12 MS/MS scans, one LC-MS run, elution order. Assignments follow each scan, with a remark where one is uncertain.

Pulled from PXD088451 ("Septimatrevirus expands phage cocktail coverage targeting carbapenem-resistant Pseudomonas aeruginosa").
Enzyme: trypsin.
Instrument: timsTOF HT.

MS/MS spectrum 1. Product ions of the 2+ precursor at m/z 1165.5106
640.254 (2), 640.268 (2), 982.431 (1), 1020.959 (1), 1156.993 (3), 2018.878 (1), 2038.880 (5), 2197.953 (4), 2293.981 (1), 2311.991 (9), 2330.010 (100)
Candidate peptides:
1. QYPSTSTTVEGHTDSVGTDAYN: 60%
2. another sequence or form: 40%
What each peak is:
640.254 2 y6+
640.268 2 unknown
982.431 1 b19++
1020.959 1 unknown
1156.993 3 p-NH3++
2018.878 1 unknown
2038.880 5 y20+
2197.953 4 b21+
2293.981 1 unknown
2311.991 9 unknown
2330.010 100 p+

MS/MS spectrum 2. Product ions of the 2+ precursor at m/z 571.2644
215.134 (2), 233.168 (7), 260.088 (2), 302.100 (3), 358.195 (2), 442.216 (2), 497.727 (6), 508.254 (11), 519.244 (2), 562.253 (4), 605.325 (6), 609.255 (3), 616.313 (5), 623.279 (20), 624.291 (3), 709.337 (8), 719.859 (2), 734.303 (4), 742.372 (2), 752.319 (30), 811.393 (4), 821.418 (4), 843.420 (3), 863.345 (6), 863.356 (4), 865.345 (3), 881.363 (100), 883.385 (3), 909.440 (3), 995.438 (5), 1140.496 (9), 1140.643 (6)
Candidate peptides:
1. FIEEN[Deamidated]GFER: 99%
Formula: C51H72N12O18
Intensity explained: 70%
What each peak is:
215.134 2 unknown
233.168 7 a2+
260.088 2 unknown
302.100 3 int. EN[Deamidated]G
358.195 2 unknown
442.216 2 unknown
497.727 6 y8++
508.254 11 y4+
519.244 2 b4+
562.253 4 p-H2O++
605.325 6 unknown
609.255 3 unknown
616.313 5 unknown
623.279 20 y5+
624.291 3 unknown
709.337 8 unknown
719.859 2 unknown
734.303 4 y6-H2O+
742.372 2 unknown
752.319 30 y6+
811.393 4 unknown
821.418 4 unknown
843.420 3 unknown
863.345 6 unknown
863.356 4 y7-H2O+
865.345 3 unknown
881.363 100 y7+
883.385 3 unknown
909.440 3 unknown
995.438 5 unknown
1140.496 9 unknown
1140.643 6 unknown

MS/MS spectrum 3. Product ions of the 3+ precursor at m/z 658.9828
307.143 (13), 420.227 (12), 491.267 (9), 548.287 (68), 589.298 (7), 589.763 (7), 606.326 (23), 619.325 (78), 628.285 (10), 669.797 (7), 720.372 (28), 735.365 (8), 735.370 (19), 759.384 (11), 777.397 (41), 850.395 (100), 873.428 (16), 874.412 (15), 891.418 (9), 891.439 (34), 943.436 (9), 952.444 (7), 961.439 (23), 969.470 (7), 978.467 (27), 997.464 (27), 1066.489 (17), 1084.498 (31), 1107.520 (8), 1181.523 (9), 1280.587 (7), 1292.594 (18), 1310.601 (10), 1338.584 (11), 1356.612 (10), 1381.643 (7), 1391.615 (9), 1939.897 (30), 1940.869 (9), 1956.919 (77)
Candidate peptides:
1. AK[Carbamidomethyl]SYVEDFSNGTAGALC[Carbamidomethyl]K: 65%
2. another sequence or form: 35%
What each peak is:
307.143 13 y2+
420.227 12 y3+
491.267 9 y4+
548.287 68 y5+
589.298 7 b5-NH3+
589.763 7 unknown
606.326 23 b5+
619.325 78 y6+
628.285 10 b11++
669.797 7 b12-H2O++
720.372 28 y7+
735.365 8 b6+
735.370 19 unknown
759.384 11 y8-H2O+
777.397 41 y8+
850.395 100 b7+
873.428 16 y9-H2O+
874.412 15 y9-NH3+
891.418 9 unknown
891.439 34 y9+
943.436 9 y17-H2O++
952.444 7 y17++
961.439 23 y10-NH3+
969.470 7 a8+
978.467 27 y10+
997.464 27 b8+
1066.489 17 b9-H2O+
1084.498 31 b9+
1107.520 8 y11-H2O+
1181.523 9 b10-NH3+
1280.587 7 unknown
1292.594 18 unknown
1310.601 10 unknown
1338.584 11 unknown
1356.612 10 b12+
1381.643 7 unknown
1391.615 9 unknown
1939.897 30 unknown
1940.869 9 unknown
1956.919 77 unknown

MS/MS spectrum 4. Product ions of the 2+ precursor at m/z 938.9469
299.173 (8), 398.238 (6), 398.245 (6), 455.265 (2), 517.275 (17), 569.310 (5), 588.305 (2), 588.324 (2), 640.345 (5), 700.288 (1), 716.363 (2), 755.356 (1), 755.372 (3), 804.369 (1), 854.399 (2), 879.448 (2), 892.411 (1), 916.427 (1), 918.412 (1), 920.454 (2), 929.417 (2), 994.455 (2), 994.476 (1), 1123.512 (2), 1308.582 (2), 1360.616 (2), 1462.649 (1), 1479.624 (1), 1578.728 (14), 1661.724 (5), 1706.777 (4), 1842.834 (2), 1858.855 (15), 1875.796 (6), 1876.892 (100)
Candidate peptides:
1. [Carbamidomethyl]-IQVGNADQDYQAPSWK: 90%
Formula: C82H121N23O28
Intensity explained: 77%
What each peak is:
299.173 8 b2+
398.238 6 b3+
398.245 6 unknown
455.265 2 b4+
517.275 17 y4+
569.310 5 b5+
588.305 2 y5+
588.324 2 unknown
640.345 5 b6+
700.288 1 unknown
716.363 2 y6+
755.356 1 unknown
755.372 3 b7+
804.369 1 unknown
854.399 2 unknown
879.448 2 y7+
892.411 1 unknown
916.427 1 unknown
918.412 1 unknown
920.454 2 unknown
929.417 2 unknown
994.455 2 y8+
994.476 1 unknown
1123.512 2 unknown
1308.582 2 y11+
1360.616 2 b12+
1462.649 1 y13-NH3+
1479.624 1 y13+
1578.728 14 y14+
1661.724 5 unknown
1706.777 4 y15+
1842.834 2 unknown
1858.855 15 unknown
1875.796 6 unknown
1876.892 100 p+

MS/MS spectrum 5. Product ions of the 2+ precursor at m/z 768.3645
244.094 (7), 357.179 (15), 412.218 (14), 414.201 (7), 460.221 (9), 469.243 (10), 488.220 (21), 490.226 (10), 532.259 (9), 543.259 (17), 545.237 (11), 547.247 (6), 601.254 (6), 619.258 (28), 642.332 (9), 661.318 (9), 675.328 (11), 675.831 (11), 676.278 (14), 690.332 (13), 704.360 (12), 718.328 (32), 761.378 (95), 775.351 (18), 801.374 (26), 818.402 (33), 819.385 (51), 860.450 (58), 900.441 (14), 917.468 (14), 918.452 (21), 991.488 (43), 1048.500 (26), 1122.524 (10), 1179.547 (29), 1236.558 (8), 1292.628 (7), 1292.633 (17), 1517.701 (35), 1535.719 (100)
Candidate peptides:
1. [Carbamidomethyl]-GELGMMVGTLEEGR: 60%
2. GE[Carbamidomethyl]LGMMVGTLEEGR: 15%
3. another sequence or form: 25%
What each peak is, taking the likeliest candidate:
244.094 7 b2+
357.179 15 b3+
412.218 14 unknown
414.201 7 b4+
460.221 9 unknown
469.243 10 unknown
488.220 21 unknown
490.226 10 y4+
532.259 9 unknown
543.259 17 unknown
545.237 11 b5+
547.247 6 unknown
601.254 6 unknown
619.258 28 unknown
642.332 9 unknown
661.318 9 unknown
675.328 11 unknown
675.831 11 unknown
676.278 14 b6+
690.332 13 unknown
704.360 12 y6+
718.328 32 unknown
761.378 95 y7+
775.351 18 b7+
801.374 26 unknown
818.402 33 unknown
819.385 51 unknown
860.450 58 y8+
900.441 14 unknown
917.468 14 unknown
918.452 21 unknown
991.488 43 y9+
1048.500 26 unknown
1122.524 10 y10+
1179.547 29 y11+
1236.558 8 unknown
1292.628 7 unknown
1292.633 17 y12+
1517.701 35 unknown
1535.719 100 p+

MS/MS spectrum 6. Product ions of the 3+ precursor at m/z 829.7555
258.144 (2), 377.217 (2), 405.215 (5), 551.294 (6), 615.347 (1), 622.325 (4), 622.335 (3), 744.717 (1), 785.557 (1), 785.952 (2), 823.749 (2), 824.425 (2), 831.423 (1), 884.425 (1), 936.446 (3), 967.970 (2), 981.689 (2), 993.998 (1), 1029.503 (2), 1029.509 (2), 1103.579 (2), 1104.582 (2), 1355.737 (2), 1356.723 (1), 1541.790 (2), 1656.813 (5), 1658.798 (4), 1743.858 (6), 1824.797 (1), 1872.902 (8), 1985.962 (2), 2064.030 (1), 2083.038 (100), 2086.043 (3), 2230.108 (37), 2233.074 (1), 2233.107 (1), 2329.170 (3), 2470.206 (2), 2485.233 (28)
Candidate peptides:
1. GTVFPLESDGEPVHDFASLGLTAK: 90%
Formula: C112H171N27O37
Intensity explained: 69%
What each peak is:
258.144 2 b3+
377.217 2 a4+
405.215 5 b4+
551.294 6 unknown
615.347 1 b6+
622.325 4 unknown
622.335 3 unknown
744.717 1 unknown
785.557 1 unknown
785.952 2 unknown
823.749 2 p-H2O+++
824.425 2 unknown
831.423 1 b8+
884.425 1 unknown
936.446 3 unknown
967.970 2 unknown
981.689 2 unknown
993.998 1 unknown
1029.503 2 unknown
1029.509 2 unknown
1103.579 2 unknown
1104.582 2 unknown
1355.737 2 y13+
1356.723 1 unknown
1541.790 2 y15+
1656.813 5 y16+
1658.798 4 unknown
1743.858 6 y17+
1824.797 1 unknown
1872.902 8 y18+
1985.962 2 y19+
2064.030 1 unknown
2083.038 100 y20+
2086.043 3 unknown
2230.108 37 y21+
2233.074 1 unknown
2233.107 1 unknown
2329.170 3 y22+
2470.206 2 unknown
2485.233 28 unknown

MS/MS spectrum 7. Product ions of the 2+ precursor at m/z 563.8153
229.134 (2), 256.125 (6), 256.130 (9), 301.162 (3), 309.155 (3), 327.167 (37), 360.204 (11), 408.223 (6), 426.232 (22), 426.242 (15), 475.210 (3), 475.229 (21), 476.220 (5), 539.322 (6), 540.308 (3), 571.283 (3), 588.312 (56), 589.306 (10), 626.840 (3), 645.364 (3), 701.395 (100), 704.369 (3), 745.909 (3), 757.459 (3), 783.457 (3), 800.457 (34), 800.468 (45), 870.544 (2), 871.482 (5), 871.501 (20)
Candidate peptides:
1. [Formyl]-NLAVLLDANR: 85%
2. another sequence or form: 15%
Formula: C48H83N15O16
Intensity explained: 73%
What each peak is:
229.134 2 unknown
256.125 6 unknown
256.130 9 b2+
301.162 3 unknown
309.155 3 b3-H2O+
327.167 37 b3+
360.204 11 y3+
408.223 6 b4-H2O+
426.232 22 b4+
426.242 15 unknown
475.210 3 unknown
475.229 21 y4+
476.220 5 unknown
539.322 6 b5+
540.308 3 unknown
571.283 3 y5-NH3+
588.312 56 y5+
589.306 10 unknown
626.840 3 unknown
645.364 3 unknown
701.395 100 y6+
704.369 3 unknown
745.909 3 unknown
757.459 3 unknown
783.457 3 unknown
800.457 34 y7+
800.468 45 unknown
870.544 2 unknown
871.482 5 unknown
871.501 20 y8+

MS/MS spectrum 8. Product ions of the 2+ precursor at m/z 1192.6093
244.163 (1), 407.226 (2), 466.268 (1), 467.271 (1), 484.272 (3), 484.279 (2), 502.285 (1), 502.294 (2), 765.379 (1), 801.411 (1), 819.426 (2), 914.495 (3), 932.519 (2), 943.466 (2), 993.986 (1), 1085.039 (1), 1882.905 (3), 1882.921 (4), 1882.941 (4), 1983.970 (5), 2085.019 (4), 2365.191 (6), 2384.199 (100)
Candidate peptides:
1. LSVTTPYGISVSDWIEQTYPK: 90%
Formula: C110H166N24O35
Intensity explained: 82%
What each peak is:
244.163 1 y2+
407.226 2 y3+
466.268 1 unknown
467.271 1 unknown
484.272 3 unknown
484.279 2 b5-H2O+
502.285 1 b5+
502.294 2 unknown
765.379 1 y6+
801.411 1 b8-H2O+
819.426 2 b8+
914.495 3 b9-H2O+
932.519 2 unknown
943.466 2 unknown
993.986 1 unknown
1085.039 1 unknown
1882.905 3 unknown
1882.921 4 y16+
1882.941 4 unknown
1983.970 5 y17+
2085.019 4 y18+
2365.191 6 unknown
2384.199 100 p+

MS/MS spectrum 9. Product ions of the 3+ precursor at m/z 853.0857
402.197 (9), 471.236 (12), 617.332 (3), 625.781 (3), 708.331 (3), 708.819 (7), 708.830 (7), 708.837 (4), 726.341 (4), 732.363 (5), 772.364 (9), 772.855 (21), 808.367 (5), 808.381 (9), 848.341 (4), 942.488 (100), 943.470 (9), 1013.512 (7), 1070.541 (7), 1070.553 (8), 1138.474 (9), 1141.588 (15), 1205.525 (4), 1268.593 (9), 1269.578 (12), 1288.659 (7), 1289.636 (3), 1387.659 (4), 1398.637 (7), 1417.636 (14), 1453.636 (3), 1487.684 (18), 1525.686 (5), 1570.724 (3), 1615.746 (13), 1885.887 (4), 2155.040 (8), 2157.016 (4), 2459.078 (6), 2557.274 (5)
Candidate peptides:
1. STNVSN[Deamidated]NFGSFLFAGAPLDNDQIK: 55%
2. STNVSNN[Deamidated]FGSFLFAGAPLDNDQIK: 25%
3. another sequence or form: 20%
What each peak is, taking the likeliest candidate:
402.197 9 b4+
471.236 12 unknown
617.332 3 y5+
625.781 3 unknown
708.331 3 unknown
708.819 7 unknown
708.830 7 unknown
708.837 4 unknown
726.341 4 unknown
732.363 5 y6+
772.364 9 unknown
772.855 21 unknown
808.367 5 unknown
808.381 9 unknown
848.341 4 b8-NH3+
942.488 100 y8+
943.470 9 unknown
1013.512 7 y9+
1070.541 7 unknown
1070.553 8 y10+
1138.474 9 b11-H2O+
1141.588 15 y11+
1205.525 4 unknown
1268.593 9 unknown
1269.578 12 b12+
1288.659 7 y12+
1289.636 3 unknown
1387.659 4 unknown
1398.637 7 b13-H2O+
1417.636 14 unknown
1453.636 3 unknown
1487.684 18 b14+
1525.686 5 unknown
1570.724 3 unknown
1615.746 13 b16+
1885.887 4 unknown
2155.040 8 unknown
2157.016 4 unknown
2459.078 6 unknown
2557.274 5 unknown

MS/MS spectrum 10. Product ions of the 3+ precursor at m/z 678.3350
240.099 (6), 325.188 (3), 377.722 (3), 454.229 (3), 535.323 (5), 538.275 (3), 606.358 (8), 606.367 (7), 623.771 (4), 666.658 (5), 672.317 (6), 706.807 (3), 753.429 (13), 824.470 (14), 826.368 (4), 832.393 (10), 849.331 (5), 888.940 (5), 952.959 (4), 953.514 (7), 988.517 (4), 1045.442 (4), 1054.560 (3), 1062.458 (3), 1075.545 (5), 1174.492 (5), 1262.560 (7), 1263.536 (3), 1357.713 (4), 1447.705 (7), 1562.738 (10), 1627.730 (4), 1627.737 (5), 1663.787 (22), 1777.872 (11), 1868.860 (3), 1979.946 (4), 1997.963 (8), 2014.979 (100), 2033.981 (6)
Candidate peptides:
1. QQLTDEELTEAFAFLQK plus a sodium ion in place of a proton (+21.982 Da), site not determined: 90%
What each peak is:
240.099 6 b2-NH3+
325.188 3 unknown
377.722 3 unknown
454.229 3 b4-NH3+
535.323 5 y4+
538.275 3 unknown
606.358 8 y5+
606.367 7 unknown
623.771 4 unknown
666.658 5 unknown
672.317 6 p-H2O+++
706.807 3 unknown
753.429 13 y6+
824.470 14 y7+
826.368 4 unknown
832.393 10 y14++
849.331 5 b7-NH3+
888.940 5 y15++
952.959 4 y16++
953.514 7 y8+
988.517 4 unknown
1045.442 4 unknown
1054.560 3 y9+
1062.458 3 b9-H2O+
1075.545 5 unknown
1174.492 5 unknown
1262.560 7 b11-H2O+
1263.536 3 b11-NH3+
1357.713 4 unknown
1447.705 7 y12+
1562.738 10 y13+
1627.730 4 b14-H2O+
1627.737 5 unknown
1663.787 22 y14+
1777.872 11 unknown
1868.860 3 b16-H2O+
1979.946 4 unknown
1997.963 8 unknown
2014.979 100 unknown
2033.981 6 unknown

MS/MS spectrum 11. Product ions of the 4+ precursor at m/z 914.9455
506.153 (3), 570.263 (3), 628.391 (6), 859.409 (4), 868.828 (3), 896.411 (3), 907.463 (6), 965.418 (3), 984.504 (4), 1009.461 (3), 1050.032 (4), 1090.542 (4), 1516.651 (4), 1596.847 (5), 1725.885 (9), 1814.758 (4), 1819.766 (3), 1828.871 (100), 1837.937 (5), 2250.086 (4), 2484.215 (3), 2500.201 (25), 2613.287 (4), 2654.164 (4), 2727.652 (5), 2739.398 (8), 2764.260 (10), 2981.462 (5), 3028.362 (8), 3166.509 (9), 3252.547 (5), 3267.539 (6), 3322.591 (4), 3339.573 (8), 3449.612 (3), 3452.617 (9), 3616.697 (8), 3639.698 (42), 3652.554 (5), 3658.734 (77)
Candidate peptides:
1. GFNATGEHETISYH[Oxidation]EELESIQEHIFDPLLER: 25%
2. another sequence or form: 75%
What each peak is:
506.153 3 unknown
570.263 3 b11-H2O++
628.391 6 unknown
859.409 4 unknown
868.828 3 unknown
896.411 3 unknown
907.463 6 unknown
965.418 3 unknown
984.504 4 y16++
1009.461 3 unknown
1050.032 4 unknown
1090.542 4 unknown
1516.651 4 unknown
1596.847 5 y13+
1725.885 9 y14+
1814.758 4 unknown
1819.766 3 unknown
1828.871 100 p++
1837.937 5 unknown
2250.086 4 y18+
2484.215 3 unknown
2500.201 25 y20+
2613.287 4 y21+
2654.164 4 unknown
2727.652 5 unknown
2739.398 8 unknown
2764.260 10 unknown
2981.462 5 unknown
3028.362 8 unknown
3166.509 9 y26+
3252.547 5 unknown
3267.539 6 y27+
3322.591 4 unknown
3339.573 8 unknown
3449.612 3 unknown
3452.617 9 y29+
3616.697 8 unknown
3639.698 42 unknown
3652.554 5 unknown
3658.734 77 unknown

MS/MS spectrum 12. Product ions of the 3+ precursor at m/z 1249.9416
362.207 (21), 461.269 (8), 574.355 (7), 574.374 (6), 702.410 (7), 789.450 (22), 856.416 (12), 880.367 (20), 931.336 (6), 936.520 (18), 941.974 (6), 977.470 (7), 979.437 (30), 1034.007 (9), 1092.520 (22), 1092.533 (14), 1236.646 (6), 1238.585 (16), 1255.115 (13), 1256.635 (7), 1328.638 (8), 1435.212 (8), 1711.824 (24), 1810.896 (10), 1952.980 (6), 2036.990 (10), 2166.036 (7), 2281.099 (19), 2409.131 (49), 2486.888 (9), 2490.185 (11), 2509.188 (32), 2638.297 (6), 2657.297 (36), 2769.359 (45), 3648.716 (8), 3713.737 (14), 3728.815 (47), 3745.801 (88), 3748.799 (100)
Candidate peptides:
1. N[Ammonia-loss]QEPEDALVLFVEDVNAAVDGSTDGGSVFSQLVQSK: 25%
2. NQ[Ammonia-loss]EPEDALVLFVEDVNAAVDGSTDGGSVFSQLVQSK: 10%
3. another sequence or form: 65%
What each peak is, taking the likeliest candidate:
362.207 21 y3+
461.269 8 y4+
574.355 7 y5+
574.374 6 unknown
702.410 7 y6+
789.450 22 y7+
856.416 12 y17++
880.367 20 b8+
931.336 6 unknown
936.520 18 y8+
941.974 6 unknown
977.470 7 unknown
979.437 30 b9+
1034.007 9 y21++
1092.520 22 b10+
1092.533 14 unknown
1236.646 6 y12+
1238.585 16 unknown
1255.115 13 y25++
1256.635 7 unknown
1328.638 8 y26++
1435.212 8 unknown
1711.824 24 y17+
1810.896 10 y18+
1952.980 6 y20+
2036.990 10 b19+
2166.036 7 y22+
2281.099 19 y23+
2409.131 49 unknown
2486.888 9 unknown
2490.185 11 unknown
2509.188 32 y25+
2638.297 6 y26-H2O+
2657.297 36 unknown
2769.359 45 y27+
3648.716 8 unknown
3713.737 14 unknown
3728.815 47 unknown
3745.801 88 unknown
3748.799 100 unknown